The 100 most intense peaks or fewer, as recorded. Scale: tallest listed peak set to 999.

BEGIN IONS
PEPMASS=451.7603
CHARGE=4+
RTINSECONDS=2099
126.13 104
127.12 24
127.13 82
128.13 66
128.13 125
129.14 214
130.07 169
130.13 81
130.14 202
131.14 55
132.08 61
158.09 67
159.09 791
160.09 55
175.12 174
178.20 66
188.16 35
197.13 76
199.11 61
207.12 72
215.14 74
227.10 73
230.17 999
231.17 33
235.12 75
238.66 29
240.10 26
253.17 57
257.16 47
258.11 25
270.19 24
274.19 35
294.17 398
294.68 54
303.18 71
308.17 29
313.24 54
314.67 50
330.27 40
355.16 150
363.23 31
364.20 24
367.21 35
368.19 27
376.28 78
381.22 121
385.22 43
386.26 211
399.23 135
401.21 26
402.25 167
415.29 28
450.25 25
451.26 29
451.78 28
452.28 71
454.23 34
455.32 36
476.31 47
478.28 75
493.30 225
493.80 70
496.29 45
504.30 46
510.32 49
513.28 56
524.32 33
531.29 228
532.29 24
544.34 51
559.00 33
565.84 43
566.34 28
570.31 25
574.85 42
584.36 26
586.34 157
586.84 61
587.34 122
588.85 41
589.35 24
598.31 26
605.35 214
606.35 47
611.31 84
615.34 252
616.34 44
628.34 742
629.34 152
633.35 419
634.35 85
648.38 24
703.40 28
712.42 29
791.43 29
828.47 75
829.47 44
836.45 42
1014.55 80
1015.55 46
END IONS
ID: ELRPHWK[TMT6plex]PEQVR
Confidence in the match: 0.99
PTMs: a TMT 6/10/11-plex tag on K7
Monoisotopic mass: 1803.0107 Da
Matched intensity: 76%
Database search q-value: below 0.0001
Source protein: Ethanolamine kinase 2 (Etnk2, A7MCT6)
Protein positions: 72-83
Protein's organism: Mus musculus
Order not shown by the fragments: L2-R3
Labelled peaks:
175.12,y(1)
274.19,y(2)
402.25,y(3)
531.29,y(4)
628.34,y(5)
314.67,y(5)++
493.30,y(6)++
586.34,y(7)++
703.40,y(9)++
559.00,y(11)+++
399.23,b(3)
496.29,b(4)
633.35,b(5)
588.85,b(7)++
158.09,y(1)-NH3
257.16,y(2)-NH3
385.22,y(3)-NH3
513.28,y(4)-H2O
611.31,y(5)-NH3
381.22,b(3)-H2O
478.28,b(4)-H2O
615.34,b(5)-H2O
308.17,b(5)-H2O++
401.21,b(6)-H2O++
215.14,a(2)
605.35,a(5)
199.11,int(PE-CO)
207.12,int(PH-CO)
227.10,int(PE)
235.12,int(PH)
240.10,int(EQ-H2O)
258.11,int(EQ)
270.19,int(LR)
355.16,int(PEQ)
454.23,int(PEQV)
455.32,int(K[TMT6plex]P)
504.30,int(LRPH)
544.34,int(WK[TMT6plex])
584.36,int(K[TMT6plex]PE)
712.42,int(K[TMT6plex]PEQ)
159.09,imm(W)
230.17,cleaved tag
126.13,reporter ion
127.12,reporter ion
127.13,reporter ion
128.13,reporter ion
128.13,reporter ion
129.14,reporter ion
130.13,reporter ion
130.14,reporter ion
131.14,reporter ion
160.09,imm(W) 13C
231.17,cleaved tag 13C
493.80,y(6)++ 13C
532.29,y(4) 13C
586.84,y(7)++ 13C
589.35,b(7)++ 13C
606.35,a(5) 13C
616.34,b(5)-H2O 13C
629.34,y(5) 13C
634.35,b(5) 13C

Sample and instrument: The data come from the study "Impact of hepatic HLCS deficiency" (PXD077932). Biological source: Mus musculus. Conditions of this sample: run type: fraction series; material: liver; genotype: Hlcs floxed; time: 24 h fasted; tmt mix: eGFP-injected control and iCre-injected Hlcs liver knockout; fraction: 14. The protein sample was treated with trypsin for digestion. Fragmentation: HCD; instrument: Orbitrap Fusion Lumos.